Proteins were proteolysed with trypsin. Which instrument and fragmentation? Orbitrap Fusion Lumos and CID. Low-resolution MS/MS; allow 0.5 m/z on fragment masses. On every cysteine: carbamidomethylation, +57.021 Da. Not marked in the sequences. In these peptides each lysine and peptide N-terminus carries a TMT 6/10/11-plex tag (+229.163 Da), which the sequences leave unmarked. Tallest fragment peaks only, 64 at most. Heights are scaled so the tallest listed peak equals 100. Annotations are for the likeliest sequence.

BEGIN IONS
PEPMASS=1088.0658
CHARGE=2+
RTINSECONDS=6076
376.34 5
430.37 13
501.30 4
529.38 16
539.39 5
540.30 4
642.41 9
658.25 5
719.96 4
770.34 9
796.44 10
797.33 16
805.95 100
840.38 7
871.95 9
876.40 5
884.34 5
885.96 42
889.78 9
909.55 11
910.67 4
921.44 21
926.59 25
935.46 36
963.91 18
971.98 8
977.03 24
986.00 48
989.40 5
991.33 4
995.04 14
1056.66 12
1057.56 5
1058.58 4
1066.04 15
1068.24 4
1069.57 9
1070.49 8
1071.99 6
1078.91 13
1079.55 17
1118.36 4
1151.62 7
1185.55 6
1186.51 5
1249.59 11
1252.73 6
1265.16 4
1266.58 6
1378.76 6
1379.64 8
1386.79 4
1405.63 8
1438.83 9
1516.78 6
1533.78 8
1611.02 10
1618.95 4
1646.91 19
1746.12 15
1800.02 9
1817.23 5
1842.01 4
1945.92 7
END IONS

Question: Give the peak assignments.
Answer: [(1249.59, "y10"), (1405.63, "y11 +R"), (1533.78, "y12 +Q"), (1646.91, "y13 +L"), (1746.12, "y14 +V"), (430.37, "b2 +SL"), (529.38, "b3 +V"), (642.41, "b4 +L"), (770.34, "b5 +Q"), (926.59, "b6 +R"), (1151.62, "b8 +PQ"), (1252.73, "b9 +T"), (1438.83, "b10 +W"), (719.96, "b10^2"), (1611.02, "b12 +GD"), (805.95, "b12^2"), (885.96, "b13^2 +C"), (935.46, "b14^2 +V"), (986.00, "b15^2 +T"), (1516.78, "y12-17"), (909.55, "b6-17"), (501.30, "a3"), (1078.91, "parent-18^2"), (910.67, "b6-17 iso1")]

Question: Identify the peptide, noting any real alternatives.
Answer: SLVLQRPQTWGDCVTW
Chance of being right: 99%
Lower-ranked matches: none

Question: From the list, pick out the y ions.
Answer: y10, y11, y12, y13 and y14.

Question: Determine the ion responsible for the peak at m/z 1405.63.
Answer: Ion: y11. m/z: 1405.63. Corresponds to the last 11 residues (RPQTWGDCVTW), charge 1+.

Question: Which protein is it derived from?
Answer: Ubiquitin-like modifier-activating enzyme 1 (Uba1, Q02053), residues 694 to 709.

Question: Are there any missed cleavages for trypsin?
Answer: Missed sites: 0.